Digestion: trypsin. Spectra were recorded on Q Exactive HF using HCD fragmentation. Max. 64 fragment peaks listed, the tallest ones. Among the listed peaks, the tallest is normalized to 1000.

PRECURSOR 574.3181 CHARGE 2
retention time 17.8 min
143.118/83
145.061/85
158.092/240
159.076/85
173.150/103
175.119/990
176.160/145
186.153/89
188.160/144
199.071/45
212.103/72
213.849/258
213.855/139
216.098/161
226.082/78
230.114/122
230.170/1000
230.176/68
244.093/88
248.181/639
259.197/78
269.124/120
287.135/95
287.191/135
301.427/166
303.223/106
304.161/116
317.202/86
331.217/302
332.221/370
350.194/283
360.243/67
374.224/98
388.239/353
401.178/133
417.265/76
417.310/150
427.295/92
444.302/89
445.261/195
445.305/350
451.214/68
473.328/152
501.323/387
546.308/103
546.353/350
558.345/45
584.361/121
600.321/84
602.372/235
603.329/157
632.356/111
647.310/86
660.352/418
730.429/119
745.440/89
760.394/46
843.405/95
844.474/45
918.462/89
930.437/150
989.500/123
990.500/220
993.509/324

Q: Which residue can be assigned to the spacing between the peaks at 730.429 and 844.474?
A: The separation is 114.045, consistent with asparagine (N) at residue mass 114.043.

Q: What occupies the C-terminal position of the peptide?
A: R, that is, arginine.

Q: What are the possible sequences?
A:
#1 (+229.16)-GTITQNER, probability 99%

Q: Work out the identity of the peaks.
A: y1-17 = 158.09, y1 = 175.12, intact tag = 230.17, a1 = 259.20, y2-17 = 287.14, b1 = 287.19, y2 = 304.16, a2 = 360.24, b2 = 388.24, y3-17 = 401.18, a3 = 473.33, b3 = 501.32, b4-18 = 584.36, b4 = 602.37, y5 = 647.31, b5 = 730.43, y6 = 760.39, b6 = 844.47

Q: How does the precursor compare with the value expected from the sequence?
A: The computed m/z is 574.3171; the error is therefore +1.8 ppm.

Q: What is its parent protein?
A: Inositol 1,4,5-trisphosphate-gated calcium channel ITPR1 (Itpr1, P11881), residues 463 to 470.

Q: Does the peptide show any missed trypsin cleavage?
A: Missed cleavages: none.

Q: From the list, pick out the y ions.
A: y1, y2, y5 and y6.